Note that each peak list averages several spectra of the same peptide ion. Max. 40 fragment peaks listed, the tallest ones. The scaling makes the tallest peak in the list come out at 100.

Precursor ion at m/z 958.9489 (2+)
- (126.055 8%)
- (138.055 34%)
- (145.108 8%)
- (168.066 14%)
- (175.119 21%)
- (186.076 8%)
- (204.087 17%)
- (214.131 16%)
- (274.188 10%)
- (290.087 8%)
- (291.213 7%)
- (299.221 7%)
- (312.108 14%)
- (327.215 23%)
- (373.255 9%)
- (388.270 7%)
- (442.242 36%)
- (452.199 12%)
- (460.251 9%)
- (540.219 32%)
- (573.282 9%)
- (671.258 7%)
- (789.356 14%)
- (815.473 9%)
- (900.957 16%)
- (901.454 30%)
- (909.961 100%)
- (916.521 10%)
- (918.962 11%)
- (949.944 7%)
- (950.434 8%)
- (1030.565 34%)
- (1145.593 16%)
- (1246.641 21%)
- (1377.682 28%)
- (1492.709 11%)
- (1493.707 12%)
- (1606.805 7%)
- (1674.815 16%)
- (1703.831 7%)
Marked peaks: y1 at 175.119; y2 at 274.188; y3 at 373.255; y7 at 815.473; y8 at 916.521; y9 at 1030.565; y10 at 1145.593; y11 at 1246.641; y12 at 1377.682; y13 at 1492.709; b1 at 312.108; b3 at 540.219; b4 at 671.258; b2-H3PO4 at 327.215; b3-H3PO4 at 442.242; b6-H3PO4 at 789.356; precursor-H3PO4++ at 909.961; precursor-H2O++ at 949.944; precursor-NH3++ at 950.434; tag ion at 145.108; y13 iso1 at 1493.707
Top hit: [iTRAQ4plex]-S[Phospho]LDMTDNTNSQLVVR
Confidence: confident
Source protein: Rho guanine nucleotide exchange factor 7 (Arhgef7, Q9ES28)
Location: 155-169

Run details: The sample was taken from Mus musculus. Fragmentation = HCD.